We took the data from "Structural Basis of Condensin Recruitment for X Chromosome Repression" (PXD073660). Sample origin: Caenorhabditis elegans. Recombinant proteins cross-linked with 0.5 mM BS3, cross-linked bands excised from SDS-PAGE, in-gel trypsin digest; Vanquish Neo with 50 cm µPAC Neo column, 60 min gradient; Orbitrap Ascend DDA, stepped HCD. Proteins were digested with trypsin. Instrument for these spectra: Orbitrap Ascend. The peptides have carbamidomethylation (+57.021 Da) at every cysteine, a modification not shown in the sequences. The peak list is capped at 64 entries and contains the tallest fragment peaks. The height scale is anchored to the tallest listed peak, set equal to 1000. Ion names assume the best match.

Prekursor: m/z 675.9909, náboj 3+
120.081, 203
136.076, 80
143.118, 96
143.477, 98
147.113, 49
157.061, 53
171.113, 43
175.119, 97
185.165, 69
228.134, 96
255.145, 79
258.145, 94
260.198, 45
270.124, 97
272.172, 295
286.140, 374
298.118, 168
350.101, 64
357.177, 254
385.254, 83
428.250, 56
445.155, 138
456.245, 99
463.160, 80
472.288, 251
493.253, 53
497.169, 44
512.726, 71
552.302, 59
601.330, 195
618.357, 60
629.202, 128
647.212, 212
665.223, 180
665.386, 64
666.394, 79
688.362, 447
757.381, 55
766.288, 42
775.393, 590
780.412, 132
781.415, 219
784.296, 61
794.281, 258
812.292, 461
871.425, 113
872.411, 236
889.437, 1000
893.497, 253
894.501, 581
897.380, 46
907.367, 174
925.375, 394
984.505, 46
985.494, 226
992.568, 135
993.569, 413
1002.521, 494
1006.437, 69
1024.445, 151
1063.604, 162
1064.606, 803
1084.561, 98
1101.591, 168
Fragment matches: 175.119 is y1, 272.172 is y2, 385.254 is y3, 472.288 is y4, 601.330 is y5, 688.362 is y6, 775.393 is y7, 889.437 is y8, 1002.521 is y9, 1101.591 is y10, 463.160 is b3, 665.223 is b5, 812.292 is b6, 925.375 is b7, 1024.445 is b8, 255.145 is y2-NH3, 228.134 is y4-NH3++, 757.381 is y7-H2O, 871.425 is y8-H2O, 872.411 is y8-NH3, 984.505 is y9-H2O, 985.494 is y9-NH3, 493.253 is y9-NH3++, 1084.561 is y10-NH3, 298.118 is b2-H2O, 445.155 is b3-H2O, 647.212 is b5-H2O, 794.281 is b6-H2O, 907.367 is b7-H2O, 1006.437 is b8-H2O, 784.296 is a6, 897.380 is a7, 350.101 is M(ox)SD internal, 497.169 is M(ox)SDF internal, 120.081 is imm F
Best match: (ac)-SWM(ox)SDFIVLNSSESLPR 70% or something else 30%
Observed mass: 2024.951 Da